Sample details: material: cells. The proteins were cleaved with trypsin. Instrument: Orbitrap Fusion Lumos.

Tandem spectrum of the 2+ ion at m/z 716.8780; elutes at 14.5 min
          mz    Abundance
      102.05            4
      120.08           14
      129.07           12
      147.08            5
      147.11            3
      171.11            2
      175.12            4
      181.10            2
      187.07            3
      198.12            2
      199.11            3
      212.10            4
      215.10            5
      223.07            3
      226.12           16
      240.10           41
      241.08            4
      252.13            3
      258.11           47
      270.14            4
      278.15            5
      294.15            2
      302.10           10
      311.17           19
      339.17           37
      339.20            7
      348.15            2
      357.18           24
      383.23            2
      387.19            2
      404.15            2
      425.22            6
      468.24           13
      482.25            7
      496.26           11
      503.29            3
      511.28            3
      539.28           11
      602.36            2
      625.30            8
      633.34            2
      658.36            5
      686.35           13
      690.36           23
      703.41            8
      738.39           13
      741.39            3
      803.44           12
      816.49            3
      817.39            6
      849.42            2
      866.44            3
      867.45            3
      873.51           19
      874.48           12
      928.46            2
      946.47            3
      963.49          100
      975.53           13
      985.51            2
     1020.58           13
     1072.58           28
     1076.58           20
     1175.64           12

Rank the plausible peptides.
EQVLPQLEAFMK
Match probability: 99%
Competing matches: none in contention

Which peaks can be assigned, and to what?
102.05 a1, 120.08 imm(F), 147.11 y1, 198.12 int. PQ-CO, 226.12 int. PQ, 240.10 b2-H2O, 241.08 b2-NH3, 258.11 b2, 278.15 y2, 339.17 b3-H2O, 339.20 int. LPQ, 348.15 int. EAF, 357.18 b3, 425.22 y3, 468.24 int. PQLE, 482.25 y8 2+, 496.26 y4, 539.28 int. PQLEA, 625.30 y5, 686.35 int. PQLEAF, 738.39 y6, 849.42 y7-NH3, 866.44 y7, 867.45 y7 isotope, 946.47 y8-NH3, 963.49 y8, 1076.58 y9, 1175.64 y10

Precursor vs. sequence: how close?
m/z calculated: 716.8789. Resulting error: -1.2 ppm.

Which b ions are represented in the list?
b2 and b3.